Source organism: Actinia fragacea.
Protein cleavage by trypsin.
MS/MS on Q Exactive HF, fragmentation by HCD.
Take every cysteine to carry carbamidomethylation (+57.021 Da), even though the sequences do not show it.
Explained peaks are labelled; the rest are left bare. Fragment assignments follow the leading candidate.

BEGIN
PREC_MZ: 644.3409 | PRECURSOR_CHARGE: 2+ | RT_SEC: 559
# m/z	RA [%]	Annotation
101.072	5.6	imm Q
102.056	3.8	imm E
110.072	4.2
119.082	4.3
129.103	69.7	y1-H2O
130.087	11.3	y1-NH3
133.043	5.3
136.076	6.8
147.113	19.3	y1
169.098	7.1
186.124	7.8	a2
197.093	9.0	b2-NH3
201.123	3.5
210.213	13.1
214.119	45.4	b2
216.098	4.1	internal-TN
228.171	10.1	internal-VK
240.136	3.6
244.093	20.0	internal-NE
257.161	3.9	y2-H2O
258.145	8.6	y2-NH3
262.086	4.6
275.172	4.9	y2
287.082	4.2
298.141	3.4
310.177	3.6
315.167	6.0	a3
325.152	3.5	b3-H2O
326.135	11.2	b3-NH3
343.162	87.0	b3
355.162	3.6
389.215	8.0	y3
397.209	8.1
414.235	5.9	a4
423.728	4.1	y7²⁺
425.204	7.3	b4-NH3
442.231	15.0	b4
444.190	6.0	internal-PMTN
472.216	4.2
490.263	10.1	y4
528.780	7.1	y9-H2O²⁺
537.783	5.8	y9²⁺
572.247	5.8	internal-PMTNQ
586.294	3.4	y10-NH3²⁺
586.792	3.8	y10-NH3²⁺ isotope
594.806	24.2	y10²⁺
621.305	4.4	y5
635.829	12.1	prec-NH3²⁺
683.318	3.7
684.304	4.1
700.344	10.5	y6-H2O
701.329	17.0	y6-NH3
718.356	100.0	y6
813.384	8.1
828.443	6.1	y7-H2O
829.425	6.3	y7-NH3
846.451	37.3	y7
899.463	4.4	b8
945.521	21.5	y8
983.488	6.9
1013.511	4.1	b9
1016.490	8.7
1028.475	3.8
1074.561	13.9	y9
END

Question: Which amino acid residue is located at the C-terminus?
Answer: Lysine (K)

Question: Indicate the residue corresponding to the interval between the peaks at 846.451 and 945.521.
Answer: With a residue mass of 99.068, valine (V) matches the gap of 99.070.

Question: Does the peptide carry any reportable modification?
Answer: No modification to report.

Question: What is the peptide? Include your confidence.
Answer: VNEVKPMTNQK, probability 99%

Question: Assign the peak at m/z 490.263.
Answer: The signal at m/z 490.263 is annotated y4: the last 4 residues (TNQK), charge 1+.